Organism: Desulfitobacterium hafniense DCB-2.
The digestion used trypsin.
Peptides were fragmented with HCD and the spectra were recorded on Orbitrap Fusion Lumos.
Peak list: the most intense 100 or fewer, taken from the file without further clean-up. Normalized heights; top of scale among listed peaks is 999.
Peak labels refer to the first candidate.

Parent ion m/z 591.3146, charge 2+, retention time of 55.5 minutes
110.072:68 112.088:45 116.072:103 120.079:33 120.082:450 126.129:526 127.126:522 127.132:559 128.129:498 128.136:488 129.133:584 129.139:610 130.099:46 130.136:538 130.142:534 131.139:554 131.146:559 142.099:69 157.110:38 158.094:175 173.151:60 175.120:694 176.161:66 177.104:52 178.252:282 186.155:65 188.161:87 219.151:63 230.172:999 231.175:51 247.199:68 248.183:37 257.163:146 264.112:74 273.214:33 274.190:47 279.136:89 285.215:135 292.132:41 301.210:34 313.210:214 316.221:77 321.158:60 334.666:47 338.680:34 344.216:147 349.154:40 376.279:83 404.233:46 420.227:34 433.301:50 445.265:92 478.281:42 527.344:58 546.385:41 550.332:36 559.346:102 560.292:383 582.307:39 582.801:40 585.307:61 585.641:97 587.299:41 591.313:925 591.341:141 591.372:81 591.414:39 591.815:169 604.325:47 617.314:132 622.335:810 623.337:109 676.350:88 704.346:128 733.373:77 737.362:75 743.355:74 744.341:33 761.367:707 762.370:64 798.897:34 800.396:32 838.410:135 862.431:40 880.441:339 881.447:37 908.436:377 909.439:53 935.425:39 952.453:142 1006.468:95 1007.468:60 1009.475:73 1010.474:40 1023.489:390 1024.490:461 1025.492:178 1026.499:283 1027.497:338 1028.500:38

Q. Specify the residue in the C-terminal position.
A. The residue is arginine (R).

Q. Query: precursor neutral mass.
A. A neutral mass of 1180.615 Da follows from (m/z − 1.00728) × 2.

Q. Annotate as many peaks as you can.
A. [(112.088, "imm(R-NH3)"), (120.082, "imm(F)"), (126.129, "reporter"), (127.126, "reporter"), (127.132, "reporter"), (128.129, "reporter"), (128.136, "reporter"), (129.133, "reporter"), (129.139, "reporter"), (130.136, "reporter"), (130.142, "reporter"), (131.139, "reporter"), (131.146, "reporter"), (157.110, "y1-H2O"), (158.094, "y1-NH3"), (175.120, "y1"), (230.172, "cleaved tag"), (231.175, "cleaved tag M+1"), (257.163, "y2-NH3"), (274.190, "y2"), (292.132, "int. SGF"), (316.221, "a1"), (344.216, "b1"), (349.154, "int. GSGF"), (404.233, "y3-NH3"), (445.265, "b2"), (478.281, "y4"), (560.292, "b3"), (582.307, "prec-H2O++"), (582.801, "prec-NH3++"), (591.313, "prec++"), (604.325, "y6-H2O"), (617.314, "b4"), (622.335, "y6"), (623.337, "y6 M+1"), (676.350, "a5"), (704.346, "b5"), (733.373, "a6"), (737.362, "y7"), (743.355, "b6-H2O"), (744.341, "b6-NH3"), (761.367, "b6"), (762.370, "b6 M+1"), (838.410, "y8"), (880.441, "a7"), (881.447, "a7 M+1"), (908.436, "b7"), (909.439, "b7 M+1")]

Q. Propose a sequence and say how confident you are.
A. [+229.1629]-NTDGSGFVR
Match confidence: 99%
Competing matches: -

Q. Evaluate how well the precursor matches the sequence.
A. Calculated m/z 591.3092 implies an error of +9.1 ppm.